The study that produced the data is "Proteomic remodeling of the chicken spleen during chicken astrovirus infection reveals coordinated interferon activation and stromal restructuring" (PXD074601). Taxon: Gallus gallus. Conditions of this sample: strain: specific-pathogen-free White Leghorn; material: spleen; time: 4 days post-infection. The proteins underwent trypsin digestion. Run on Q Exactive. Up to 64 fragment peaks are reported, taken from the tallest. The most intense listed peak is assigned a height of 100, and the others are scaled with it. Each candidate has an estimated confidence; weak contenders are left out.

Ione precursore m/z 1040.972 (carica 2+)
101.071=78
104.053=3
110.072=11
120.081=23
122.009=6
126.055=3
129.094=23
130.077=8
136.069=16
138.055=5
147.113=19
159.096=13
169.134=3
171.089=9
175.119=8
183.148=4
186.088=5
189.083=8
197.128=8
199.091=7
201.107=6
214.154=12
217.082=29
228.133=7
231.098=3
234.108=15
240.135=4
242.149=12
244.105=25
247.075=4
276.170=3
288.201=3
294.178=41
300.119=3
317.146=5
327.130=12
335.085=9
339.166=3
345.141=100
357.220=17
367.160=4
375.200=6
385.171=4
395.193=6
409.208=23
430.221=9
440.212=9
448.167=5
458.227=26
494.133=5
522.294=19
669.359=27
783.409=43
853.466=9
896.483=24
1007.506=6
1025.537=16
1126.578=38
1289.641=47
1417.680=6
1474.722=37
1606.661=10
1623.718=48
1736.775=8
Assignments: 101.071 -> immonium Q, 120.081 -> immonium F, 147.113 -> y1, 186.088 -> internal GQ, 214.154 -> internal QL-28, 217.082 -> b2, 228.133 -> internal LN, 231.098 -> internal TE, 242.149 -> internal QL, 276.170 -> y2-18, 294.178 -> y2, 317.146 -> a3, 327.130 -> b3-18, 335.085 -> internal C(mmts)GQ, 345.141 -> b3, 375.200 -> internal LNF, 409.208 -> y3, 440.212 -> b4-18, 448.167 -> internal QLC(mmts)G, 458.227 -> b4, 522.294 -> y4, 669.359 -> y5, 783.409 -> y6, 896.483 -> y7, 1007.506 -> y8-18, 1025.537 -> y8, 1126.578 -> y9, 1289.641 -> y10, 1417.680 -> y11, 1474.722 -> y12, 1623.718 -> y13
Top candidate: TDQLC(mmts)GQYTELNFLDFK (confidence 99%)
Matched intensity: 73%
Cleavages seen: 15 of 16
Residues the ladder does not order: T1-D2